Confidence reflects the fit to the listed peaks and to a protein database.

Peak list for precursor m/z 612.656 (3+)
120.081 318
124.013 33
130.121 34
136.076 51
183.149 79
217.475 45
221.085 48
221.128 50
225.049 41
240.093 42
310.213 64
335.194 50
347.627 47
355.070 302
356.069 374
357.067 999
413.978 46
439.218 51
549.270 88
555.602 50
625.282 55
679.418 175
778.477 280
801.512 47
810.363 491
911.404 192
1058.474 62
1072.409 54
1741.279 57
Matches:
1) VPIVGVGGVFTGQDAYEK (good, 90%)
Mods: none; Formula: C84H130N20O26; Monoisotopic mass: 1834.9465 Da; Explained intensity: 41%; Cleavages seen: 7 of 17; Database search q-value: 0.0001; Protein: Dihydroorotate dehydrogenase (quinone), mitochondrial (LOC113497949, A0A7E5VZR1); Protein positions: 325-342
Annotation:
120.081 318 immonium F
124.013 33 unknown
130.121 34 unknown
136.076 51 immonium Y
183.149 79 unknown
217.475 45 unknown
221.085 48 unknown
221.128 50 unknown
225.049 41 unknown
240.093 42 unknown
310.213 64 b3
335.194 50 unknown
347.627 47 unknown
355.070 302 unknown
356.069 374 unknown
357.067 999 unknown
413.978 46 unknown
439.218 51 y3
549.270 88 unknown
555.602 50 unknown
625.282 55 y5
679.418 175 b8
778.477 280 b9
801.512 47 unknown
810.363 491 y7
911.404 192 y8
1058.474 62 y9
1072.409 54 unknown
1741.279 57 unknown

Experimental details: The study's record names Spodoptera frugiperda and Trichoplusia ni. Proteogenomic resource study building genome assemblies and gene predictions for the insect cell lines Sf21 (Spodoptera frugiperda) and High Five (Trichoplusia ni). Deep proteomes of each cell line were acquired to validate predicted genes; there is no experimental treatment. Sample details: strain: High Five; material: cells; extract: tryptic peptides, high pH reversed-phase prefractionated; method: MaxQuant Andromeda peak list, HCD FTMS. Enzyme: trypsin. Note that fragments of known charge are reported as if singly charged.